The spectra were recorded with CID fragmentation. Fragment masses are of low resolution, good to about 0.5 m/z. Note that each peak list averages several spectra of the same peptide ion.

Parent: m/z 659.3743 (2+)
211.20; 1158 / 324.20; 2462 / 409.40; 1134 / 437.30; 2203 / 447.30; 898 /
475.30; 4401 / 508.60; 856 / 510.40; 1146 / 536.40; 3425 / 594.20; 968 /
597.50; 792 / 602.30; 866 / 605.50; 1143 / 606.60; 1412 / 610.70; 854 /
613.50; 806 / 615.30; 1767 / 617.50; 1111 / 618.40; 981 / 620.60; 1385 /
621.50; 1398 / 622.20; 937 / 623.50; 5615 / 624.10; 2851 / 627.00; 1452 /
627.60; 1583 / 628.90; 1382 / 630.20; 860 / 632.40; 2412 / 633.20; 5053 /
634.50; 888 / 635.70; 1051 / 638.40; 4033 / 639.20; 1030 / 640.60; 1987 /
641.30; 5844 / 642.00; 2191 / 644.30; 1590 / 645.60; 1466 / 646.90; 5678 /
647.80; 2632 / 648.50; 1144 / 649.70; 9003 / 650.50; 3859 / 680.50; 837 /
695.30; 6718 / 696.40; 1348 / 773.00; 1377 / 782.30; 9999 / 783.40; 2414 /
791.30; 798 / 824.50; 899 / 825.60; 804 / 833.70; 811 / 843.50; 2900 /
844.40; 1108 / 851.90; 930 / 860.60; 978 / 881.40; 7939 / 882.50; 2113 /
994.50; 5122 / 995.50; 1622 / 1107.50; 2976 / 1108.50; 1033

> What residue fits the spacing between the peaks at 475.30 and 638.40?
gap=163.10; residue=tyrosine (Y); residue mass=163.06

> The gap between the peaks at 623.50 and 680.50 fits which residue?
With a residue mass of 57.02, glycine (G) matches the gap of 57.00.

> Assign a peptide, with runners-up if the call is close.
PLIIVSGYPSSGK [99%]

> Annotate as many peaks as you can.
475.30 y5, 638.40 y6, 695.30 y7, 782.30 y8, 881.40 y9, 994.50 y10, 1107.50 y11, 211.20 b2, 324.20 b3, 437.30 b4, 536.40 b5, 623.50 b6, 680.50 b7, 843.50 b8, 409.40 a4, 696.40 y7 isotope, 783.40 y8 isotope, 844.40 b8 isotope, 882.50 y9 isotope, 995.50 y10 isotope, 1108.50 y11 isotope

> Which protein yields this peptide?
Protein kti12 (kti12, Q9P7V4), residues 2 to 14.

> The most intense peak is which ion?
The m/z 782.30 peak is y8, meaning the last 8 residues (SGYPSSGK), charge 1+.